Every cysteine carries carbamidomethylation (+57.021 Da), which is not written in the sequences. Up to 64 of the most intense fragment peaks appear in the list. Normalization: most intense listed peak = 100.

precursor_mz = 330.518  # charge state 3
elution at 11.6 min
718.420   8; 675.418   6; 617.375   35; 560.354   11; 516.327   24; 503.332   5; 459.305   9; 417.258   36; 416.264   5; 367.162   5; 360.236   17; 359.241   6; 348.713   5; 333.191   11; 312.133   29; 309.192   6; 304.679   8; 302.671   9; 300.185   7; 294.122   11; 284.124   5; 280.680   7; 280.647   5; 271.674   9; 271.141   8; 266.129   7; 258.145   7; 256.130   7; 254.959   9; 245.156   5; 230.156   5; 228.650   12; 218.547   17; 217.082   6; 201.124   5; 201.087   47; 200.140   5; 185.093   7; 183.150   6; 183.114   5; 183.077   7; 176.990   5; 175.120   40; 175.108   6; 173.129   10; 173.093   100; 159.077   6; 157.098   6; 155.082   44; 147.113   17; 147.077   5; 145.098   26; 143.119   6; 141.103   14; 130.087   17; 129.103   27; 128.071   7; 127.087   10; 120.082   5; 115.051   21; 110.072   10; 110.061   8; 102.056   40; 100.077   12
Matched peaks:
mz,ion
175.120,y1
417.258,y2
516.327,y3
617.375,y4
309.192,y4++
718.420,y5
201.087,b2
300.185,y4-H2O++
183.077,b2-H2O
173.093,a2
102.056,Imm-E
Interpretation: AEATTVK(+114.04)R
Reliability: 99%
Chemical formula: C40H72N14O15
Calculated mass: 988.5302 Da
Matched intensity: 40%
Backbone bonds with an ion: 6 of 7
Order taken from the database: A1-E2

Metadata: The sample derives from Homo sapiens. Protease: trypsin. The fragmentation method was HCD, and the measurements were made on Q Exactive.